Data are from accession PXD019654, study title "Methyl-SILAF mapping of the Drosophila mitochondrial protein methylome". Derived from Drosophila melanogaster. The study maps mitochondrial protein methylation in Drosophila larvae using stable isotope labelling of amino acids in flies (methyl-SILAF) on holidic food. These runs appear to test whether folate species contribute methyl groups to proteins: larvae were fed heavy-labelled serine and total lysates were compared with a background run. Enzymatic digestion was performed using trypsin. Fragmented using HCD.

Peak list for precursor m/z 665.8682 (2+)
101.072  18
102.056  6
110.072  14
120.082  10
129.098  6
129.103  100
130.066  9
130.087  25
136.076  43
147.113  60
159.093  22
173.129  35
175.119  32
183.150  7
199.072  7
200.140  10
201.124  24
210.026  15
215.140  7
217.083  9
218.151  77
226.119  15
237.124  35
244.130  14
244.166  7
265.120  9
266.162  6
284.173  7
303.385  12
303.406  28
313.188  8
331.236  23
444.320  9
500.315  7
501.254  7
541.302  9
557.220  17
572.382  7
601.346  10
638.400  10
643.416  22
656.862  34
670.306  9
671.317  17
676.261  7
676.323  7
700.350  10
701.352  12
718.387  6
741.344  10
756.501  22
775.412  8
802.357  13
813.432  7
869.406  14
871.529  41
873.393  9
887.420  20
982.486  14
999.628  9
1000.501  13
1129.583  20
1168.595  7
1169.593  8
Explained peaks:
147.113	y1 +K
218.151	y2 +A
331.236	y3 +I
444.320	y4 +L
572.382	y5 +Q
643.416	y6 +A
756.501	y7 +L
871.529	y8 +D
999.628	y9 +K
500.315	y9²⁺
601.346	y11²⁺ +SD
217.083	b2 +ES
887.420	b8
1000.501	b9 +L
129.103	y1-H2O
130.087	y1-NH3
200.140	y2-H2O
201.124	y2-NH3
199.072	b2-H2O
557.220	b5-H2O
670.306	b6-H2O
741.344	b7-H2O
869.406	b8-H2O
982.486	b9-H2O
102.056	a1
656.862	parent-H2O²⁺
244.130	internal DK
313.188	internal LAQ
101.072	imm(Q)
Putative IDs:
#1 ESDKDLAQLIAK, probability 99%
Modifications: none
Chemical formula: C57H99N15O21
Calculated monoisotopic mass: 1329.7140 Da
Precursor mass error: +5.9 ppm
Bond coverage: 11 of 11
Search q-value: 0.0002
Organism: Drosophila melanogaster
Measured neutral mass: 1329.722 Da
Residues whose order the peaks leave open: none